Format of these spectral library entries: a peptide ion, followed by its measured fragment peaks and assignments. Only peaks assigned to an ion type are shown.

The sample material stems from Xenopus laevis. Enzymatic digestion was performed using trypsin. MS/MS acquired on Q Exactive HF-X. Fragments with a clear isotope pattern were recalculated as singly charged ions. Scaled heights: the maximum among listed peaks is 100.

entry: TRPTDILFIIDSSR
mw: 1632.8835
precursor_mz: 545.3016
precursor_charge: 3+
mz_array: [120.081, 175.119, 349.184, 464.211, 571.284, 577.295, 684.369, 690.378, 797.453, 837.446, 944.523]
intensity_array: [100, 16, 19, 31, 45, 90, 73, 31, 68, 46, 53]
ann: ["Imm-F", "y1", "y3", "y4", "b5", "y5", "b6", "y6", "b7", "y7", "b8"]
ID confidence: 0.99

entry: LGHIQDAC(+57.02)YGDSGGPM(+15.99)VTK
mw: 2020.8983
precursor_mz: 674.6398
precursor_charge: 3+
mz_array: [133.043, 136.076, 248.161, 308.172, 549.316, 591.317, 641.363, 648.339, 664.342, 705.361, 728.394, 735.378, 792.394, 843.420, 895.410, 900.443, 907.421, 964.441, 1063.506, 1127.501]
intensity_array: [27, 100, 13, 18, 8, 8, 13, 15, 18, 25, 15, 35, 28, 10, 48, 28, 15, 34, 9, 7]
ann: ["Imm-C(cam)", "Imm-Y", "y2", "b3", "b5", "y5", "y7-CH4SO", "y6", "b6", "y7", "y8-CH4SO", "b7", "y8", "y9-CH4SO", "b8", "y10-CH4SO", "y9", "y10", "y11-CH4SO", "y11"]
ID confidence: 0.99